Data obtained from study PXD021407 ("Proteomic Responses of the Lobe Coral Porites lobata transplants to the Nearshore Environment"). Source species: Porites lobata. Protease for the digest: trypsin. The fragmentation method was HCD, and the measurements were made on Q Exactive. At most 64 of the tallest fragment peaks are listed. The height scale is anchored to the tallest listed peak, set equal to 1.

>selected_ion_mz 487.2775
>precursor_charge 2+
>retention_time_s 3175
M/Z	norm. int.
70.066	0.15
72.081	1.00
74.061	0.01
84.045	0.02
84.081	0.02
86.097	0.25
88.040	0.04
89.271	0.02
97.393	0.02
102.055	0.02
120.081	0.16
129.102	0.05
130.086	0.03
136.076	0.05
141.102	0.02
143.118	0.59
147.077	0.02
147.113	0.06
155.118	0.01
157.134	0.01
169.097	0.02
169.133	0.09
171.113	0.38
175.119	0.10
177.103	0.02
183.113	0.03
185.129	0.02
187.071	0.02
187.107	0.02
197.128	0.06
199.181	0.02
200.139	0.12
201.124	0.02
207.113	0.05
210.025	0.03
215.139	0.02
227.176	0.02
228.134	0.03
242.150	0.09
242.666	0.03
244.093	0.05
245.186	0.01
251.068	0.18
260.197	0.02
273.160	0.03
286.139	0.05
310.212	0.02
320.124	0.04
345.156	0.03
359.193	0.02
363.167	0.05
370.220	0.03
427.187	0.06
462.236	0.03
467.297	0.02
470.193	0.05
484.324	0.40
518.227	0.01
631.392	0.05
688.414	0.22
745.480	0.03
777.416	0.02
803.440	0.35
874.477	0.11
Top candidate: VADGFPVIR
Confidence: 0.99
Could also be: -
Modified residues: none; Mass error: +1.2 ppm; Share of listed intensity explained: 74%; Backbone bonds with an ion: 6 of 8; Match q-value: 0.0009; Precursor neutral mass: 972.540 Da
Interpreted peaks: immonium V at 72.08 | a2 at 143.12 | y4 at 484.32 | b2 at 171.11 | y7 at 803.44 | immonium L/I at 86.10 | y6 at 688.41 | immonium F at 120.08 | immonium P at 70.07 | y8 at 874.48 | y1 at 175.12 | int. PV-CO at 169.13 | int. PV at 197.13 | int. ADG at 244.09 | y5 at 631.39 | b3 at 286.14 | immonium D at 88.04 | int. DGF at 320.12 | y4++ at 242.67 | y4-NH3 at 467.30 | int. PVI at 310.21 | int. AD at 187.07